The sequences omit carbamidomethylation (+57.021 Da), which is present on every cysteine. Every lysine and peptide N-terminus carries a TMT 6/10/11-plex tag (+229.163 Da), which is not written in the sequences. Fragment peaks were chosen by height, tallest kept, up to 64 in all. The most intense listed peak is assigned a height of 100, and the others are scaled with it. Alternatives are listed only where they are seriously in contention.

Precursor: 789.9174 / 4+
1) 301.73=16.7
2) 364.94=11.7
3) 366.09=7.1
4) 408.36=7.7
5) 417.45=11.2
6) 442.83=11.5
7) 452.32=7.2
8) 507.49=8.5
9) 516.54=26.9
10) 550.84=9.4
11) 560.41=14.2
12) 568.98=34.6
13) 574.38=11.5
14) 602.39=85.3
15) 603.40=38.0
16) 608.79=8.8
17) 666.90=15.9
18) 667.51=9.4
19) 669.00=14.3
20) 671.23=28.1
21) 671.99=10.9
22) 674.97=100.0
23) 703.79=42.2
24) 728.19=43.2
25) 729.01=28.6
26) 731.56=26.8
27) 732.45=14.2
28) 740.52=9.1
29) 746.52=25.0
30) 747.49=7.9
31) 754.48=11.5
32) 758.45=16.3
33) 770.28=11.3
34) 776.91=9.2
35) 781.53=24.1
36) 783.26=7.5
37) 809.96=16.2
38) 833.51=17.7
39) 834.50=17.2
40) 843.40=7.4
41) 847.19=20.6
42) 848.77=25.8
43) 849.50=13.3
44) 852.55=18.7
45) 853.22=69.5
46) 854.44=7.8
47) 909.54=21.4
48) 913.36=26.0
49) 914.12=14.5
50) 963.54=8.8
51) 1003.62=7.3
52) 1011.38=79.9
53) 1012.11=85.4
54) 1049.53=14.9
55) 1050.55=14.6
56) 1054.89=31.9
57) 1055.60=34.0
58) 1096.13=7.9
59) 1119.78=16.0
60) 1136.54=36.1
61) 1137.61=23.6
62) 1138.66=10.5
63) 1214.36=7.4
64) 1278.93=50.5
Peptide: SASVTASSESPVEIQNPYLHVEPEK - very strong
Molecular formula: C133[13C]8H224N32[15N]2O47; Precursor mass error: +0.4 ppm; Share of listed intensity explained: 41%; Backbone bonds with an ion: 9 of 24; Source protein: Apoptosis-stimulating of p53 protein 2 (TP53BP2, Q13625); Protein's organism: Homo sapiens; Neutral mass: 3155.640 Da; Residues whose order the peaks leave open: S1-V4, T5-A6, S8-E9, P11-V12, I14-Q15, N16-E22, P23-K25
Labelled peaks: 602.39 -> y3, 301.73 -> y3^2, 728.19 -> y10^2, 848.77 -> y12^2, 913.36 -> y13^2, 1011.38 -> y15^2, 1054.89 -> y16^2, 703.79 -> y16^3, 574.38 -> b4, 746.52 -> b6, 833.51 -> b7, 1049.53 -> b9, 1136.54 -> b10, 568.98 -> b10^2, 666.90 -> b12^2, 731.56 -> y4 or b13^2, 603.40 -> y3 isotope, 747.49 -> b6 isotope, 1137.61 -> b10 isotope

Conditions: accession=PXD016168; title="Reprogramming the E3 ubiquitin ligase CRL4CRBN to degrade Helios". The sample under study is from Homo sapiens. Sample conditions: run type: fraction series; strain: Jurkat; material: cells; health: T-cell acute lymphoblastic leukemia cell line; time: 4 hours; tmt channels: vehicle (DMSO) x3, ALV1 1 µM, ALV2 1 µM; fraction: 9. Enzyme: trypsin. Fragment spectra were generated by CID and measured on Orbitrap Fusion Lumos. Fragments were measured at unit resolution, so match them within 0.5 m/z.